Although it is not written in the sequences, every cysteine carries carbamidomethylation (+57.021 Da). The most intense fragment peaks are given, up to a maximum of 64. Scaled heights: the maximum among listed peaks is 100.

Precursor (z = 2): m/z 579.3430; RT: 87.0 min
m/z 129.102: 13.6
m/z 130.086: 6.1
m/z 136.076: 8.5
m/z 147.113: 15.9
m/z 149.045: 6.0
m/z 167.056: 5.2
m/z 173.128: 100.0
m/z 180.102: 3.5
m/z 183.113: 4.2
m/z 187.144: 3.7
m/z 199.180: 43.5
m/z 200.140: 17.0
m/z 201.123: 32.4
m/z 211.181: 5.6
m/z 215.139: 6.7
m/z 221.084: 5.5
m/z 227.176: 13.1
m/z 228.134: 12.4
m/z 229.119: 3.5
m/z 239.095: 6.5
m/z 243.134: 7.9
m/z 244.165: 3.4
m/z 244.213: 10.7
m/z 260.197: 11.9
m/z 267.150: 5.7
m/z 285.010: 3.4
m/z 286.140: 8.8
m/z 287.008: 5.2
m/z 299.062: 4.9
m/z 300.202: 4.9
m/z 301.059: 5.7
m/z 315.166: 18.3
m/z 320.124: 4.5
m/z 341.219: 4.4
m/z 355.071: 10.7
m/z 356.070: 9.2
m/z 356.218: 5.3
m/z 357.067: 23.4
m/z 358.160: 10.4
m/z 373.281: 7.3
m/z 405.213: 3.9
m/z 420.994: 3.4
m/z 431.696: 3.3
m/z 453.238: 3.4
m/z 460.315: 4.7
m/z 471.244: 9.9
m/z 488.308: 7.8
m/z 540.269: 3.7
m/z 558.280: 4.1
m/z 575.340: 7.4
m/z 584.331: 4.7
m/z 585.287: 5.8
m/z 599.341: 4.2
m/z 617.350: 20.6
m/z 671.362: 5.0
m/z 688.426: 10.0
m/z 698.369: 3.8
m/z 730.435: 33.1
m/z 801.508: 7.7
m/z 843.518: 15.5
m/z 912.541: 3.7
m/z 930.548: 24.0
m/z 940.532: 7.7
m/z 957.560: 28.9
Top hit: SLNLLEDLLK [99%]
Modified residues: none
Precursor error: +1.0 ppm
Source protein: CCR4-not transcription complex (EHI_178720, C4LUT6)
Protein positions: 1893-1902
Taxon: Entamoeba histolytica
Interpreted peaks:
y1	147.113
y2	260.197
y3	373.281
y4	488.308
y5	617.350
y6	730.435
y7	843.518
y8	957.560
b2	201.123
b3	315.166
y1-H2O	129.102
y1-NH3	130.086
y5-H2O	599.341
y8-NH3	940.532
b2-H2O	183.113
a2	173.128
int. LN-CO	200.140
int. LE-CO	215.139
int. LN	228.134
int. DL	229.119
int. LE	243.134
int. LNL	341.219
int. LED	358.160
int. LLED	471.244
Probably mixed in: LIELLDSLLK, charge 2, m/z 578.86; its peaks: b2 227.176, b3 356.218, y4 460.315, y5 575.340, y6 688.426, y7 801.508, y8 930.548

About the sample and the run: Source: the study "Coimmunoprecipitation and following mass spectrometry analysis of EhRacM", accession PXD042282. organism=Entamoeba histolytica HM-1:IMSS. Sample details: strain: HM-1:IMSS; material: trophozoites; genotype: empty vector (pEhEx-HA mock); treatment: DSP crosslinking; medium: BIS medium; extract: anti-HA co-immunoprecipitation eluate. Digestion was done with trypsin. Mass spectrometer used: Orbitrap Fusion Lumos.